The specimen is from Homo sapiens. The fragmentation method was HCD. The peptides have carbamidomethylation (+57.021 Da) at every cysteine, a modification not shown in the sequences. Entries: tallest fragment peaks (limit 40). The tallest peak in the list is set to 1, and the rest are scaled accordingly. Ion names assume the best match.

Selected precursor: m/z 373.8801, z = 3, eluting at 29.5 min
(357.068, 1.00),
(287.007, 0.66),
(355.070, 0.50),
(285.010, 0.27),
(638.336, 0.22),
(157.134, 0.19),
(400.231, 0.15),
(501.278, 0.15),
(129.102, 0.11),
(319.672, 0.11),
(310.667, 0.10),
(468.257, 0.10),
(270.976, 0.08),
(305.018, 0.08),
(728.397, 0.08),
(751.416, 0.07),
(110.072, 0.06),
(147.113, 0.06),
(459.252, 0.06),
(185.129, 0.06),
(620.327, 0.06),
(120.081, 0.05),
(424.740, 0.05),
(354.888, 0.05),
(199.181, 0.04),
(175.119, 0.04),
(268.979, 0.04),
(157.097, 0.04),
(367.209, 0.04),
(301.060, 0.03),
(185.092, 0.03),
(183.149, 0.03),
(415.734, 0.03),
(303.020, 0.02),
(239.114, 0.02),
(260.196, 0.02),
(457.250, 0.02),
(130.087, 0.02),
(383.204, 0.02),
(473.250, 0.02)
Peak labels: {"y1 +R": 175.12, "y3 +PQ": 400.23, "y4 +T": 501.28, "y5 +H": 638.34, "y5²⁺": 319.67, "y6 +I": 751.42, "y7²⁺ +P": 424.74, "y8²⁺ +S": 468.26, "b2 +AL": 185.13, "y3-NH3": 383.20, "y5-H2O": 620.33, "y5-H2O²⁺": 310.67, "y6-H2O²⁺": 367.21, "y7-H2O²⁺": 415.73, "y8-H2O²⁺": 459.25, "a2": 157.13, "immonium H": 110.07}
Candidate peptides:
1. ALSPIHTPQR - 99%
PTMs: none | Chemical formula: C49H82N16O14 | Matched intensity: 31% | Bonds covered: 7 of 9 | From protein: TOM1-like protein 2 (TOM1L2, Q6ZVM7) | Position in protein: 158-167 | Observed mass: 1118.618 Da | Order not fixed by the main ion series: A1-L2, P8-Q9